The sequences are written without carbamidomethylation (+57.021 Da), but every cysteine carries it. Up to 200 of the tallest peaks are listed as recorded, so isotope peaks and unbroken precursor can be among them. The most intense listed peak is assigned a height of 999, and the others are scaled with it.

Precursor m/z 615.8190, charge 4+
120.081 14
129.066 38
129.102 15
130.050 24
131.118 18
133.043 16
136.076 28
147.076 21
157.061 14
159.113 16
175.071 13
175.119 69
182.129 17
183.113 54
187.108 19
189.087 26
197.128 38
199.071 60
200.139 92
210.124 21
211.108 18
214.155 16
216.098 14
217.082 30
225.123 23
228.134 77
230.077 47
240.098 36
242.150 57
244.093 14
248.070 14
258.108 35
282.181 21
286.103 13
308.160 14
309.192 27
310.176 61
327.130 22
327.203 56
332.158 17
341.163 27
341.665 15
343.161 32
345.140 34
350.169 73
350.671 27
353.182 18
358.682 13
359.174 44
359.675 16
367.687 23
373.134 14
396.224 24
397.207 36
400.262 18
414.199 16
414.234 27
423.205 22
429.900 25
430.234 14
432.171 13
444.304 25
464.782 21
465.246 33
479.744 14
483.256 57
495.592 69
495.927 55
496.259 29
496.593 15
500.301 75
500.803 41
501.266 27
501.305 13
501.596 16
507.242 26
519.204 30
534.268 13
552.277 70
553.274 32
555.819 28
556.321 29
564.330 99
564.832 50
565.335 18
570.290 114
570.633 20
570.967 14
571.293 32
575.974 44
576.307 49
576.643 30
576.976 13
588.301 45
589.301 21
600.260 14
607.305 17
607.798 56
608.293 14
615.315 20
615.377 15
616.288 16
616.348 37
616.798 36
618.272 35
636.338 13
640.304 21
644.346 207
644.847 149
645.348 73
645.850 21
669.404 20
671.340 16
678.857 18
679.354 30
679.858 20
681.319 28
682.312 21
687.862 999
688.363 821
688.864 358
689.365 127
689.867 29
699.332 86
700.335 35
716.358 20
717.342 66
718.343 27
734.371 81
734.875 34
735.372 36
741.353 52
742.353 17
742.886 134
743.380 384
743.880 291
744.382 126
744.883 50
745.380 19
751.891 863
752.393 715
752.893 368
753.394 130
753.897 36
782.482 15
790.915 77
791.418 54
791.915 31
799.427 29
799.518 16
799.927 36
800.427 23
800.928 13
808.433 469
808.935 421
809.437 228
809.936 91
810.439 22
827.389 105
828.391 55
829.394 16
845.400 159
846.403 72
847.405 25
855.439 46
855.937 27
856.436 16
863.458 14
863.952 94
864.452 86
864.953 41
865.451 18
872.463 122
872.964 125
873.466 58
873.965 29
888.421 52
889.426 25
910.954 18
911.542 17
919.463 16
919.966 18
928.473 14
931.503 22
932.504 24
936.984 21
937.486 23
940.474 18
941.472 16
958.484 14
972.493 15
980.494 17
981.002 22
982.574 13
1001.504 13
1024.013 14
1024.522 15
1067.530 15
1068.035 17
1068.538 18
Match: QVVSSSEQLQSCQAEIIELRR [confident]
Modifications: only the fixed ones; Error: +1.2 ppm; Matched intensity: 81%; Cleavages seen: 16 of 20; Observed mass: 2459.247 Da; Order not fixed by the main ion series: Q1-V2, I16-E18, L19-R20
Peak identities:
y11²⁺	687.86
y12²⁺	751.89
y11²⁺+i	688.36
y12²⁺+i	752.39
y13²⁺	808.43
y13²⁺+i	808.94
y12-NH3²⁺	743.38
y12²⁺+2i	752.89
y11²⁺+2i	688.86
y12-NH3²⁺+i	743.88
y13²⁺+2i	809.44
y10²⁺	644.35
b8	845.40
y10²⁺+i	644.85
y12-H2O²⁺	742.89
y12²⁺+3i	753.39
y11²⁺+3i	689.37
y12-NH3²⁺+2i	744.38
y14²⁺+i	872.96
y14²⁺	872.46
b6-H2O	570.29
b8-H2O	827.39
y9²⁺	564.33
y14-NH3²⁺	863.95
a2	200.14
y13²⁺+3i	809.94
y14-NH3²⁺+i	864.45
b7-H2O	699.33
b2	228.13
y8²⁺	500.30
y10²⁺+2i	645.35
b8+i	846.40
y1	175.12
b7	717.34
b3-NH3	310.18
int. SE-H2O	199.07
y14²⁺+2i	873.47
int. QL	242.15
b5-H2O	483.26
b3	327.20
b8-H2O+i	828.39
y12-NH3²⁺+3i	744.88
y9²⁺+i	564.83
b6	588.30
y8²⁺+i	500.80
y14-NH3²⁺+2i	864.95
int. EQ-H2O	240.10
b4-NH3	397.21
y13-NH3²⁺	799.93
b7-H2O+i	700.34
int. EQ	258.11
int. SEQ	345.14
b6-H2O+i	571.29
int. SE	217.08
y11-NH3²⁺	679.35
y13-H2O²⁺	799.43
y14²⁺+3i	873.97
y4-NH3	556.32
y9-NH3²⁺	555.82
b4	414.23
b7+i	718.34
b5	501.27
b3-H2O	309.19
int. SE-CO	189.09
b8+2i	847.41
y10³⁺	429.90
y3	444.30
b4-H2O	396.22
y15²⁺+i	937.49
y13-NH3²⁺+i	800.43
int. SEQ-H2O	327.13
y16²⁺+i	981.00
y7²⁺	464.78
y15²⁺	936.98
int. SS-CO	147.08
y10²⁺+3i	645.85
b6+i	589.30
b2-H2O	210.12
y5-NH3	669.40
y11-NH3²⁺+i	679.86
int. VS	187.11
y9²⁺+2i	565.34
y11-H2O²⁺	678.86
b2-NH3	211.11
y6²⁺	400.26
y14-NH3²⁺+3i	865.45
b9-H2O	940.47
y18²⁺+2i	1068.54
y18²⁺+i	1068.04
y16²⁺	980.49
int. QL-CO	214.16
b9-H2O+i	941.47
y6	799.52
b8-H2O+2i	829.39
int. VS-CO	159.11
imm. C(cam)	133.04
y17²⁺+i	1024.52
y18²⁺	1067.53
y6-NH3	782.48
y10³⁺+i	430.23
y17²⁺	1024.01
int. SC	248.07
y14-H2O²⁺	863.46
b9	958.48
y15-NH3²⁺	928.47
int. QS	216.10
int. SS-H2O	157.06
y8-NH3	982.57
int. SSEQ	432.17
y8²⁺+2i	501.31
y18⁴⁺	534.27
int. SS	175.07
y13-NH3²⁺+2i	800.93

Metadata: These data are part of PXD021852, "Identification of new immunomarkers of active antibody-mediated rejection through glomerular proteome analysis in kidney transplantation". Sample origin: Homo sapiens. The sample: material: laser-microdissected glomeruli from FFPE kidney allograft biopsy. The enzyme used for digestion was trypsin. Acquisition instrument: Orbitrap Fusion Lumos.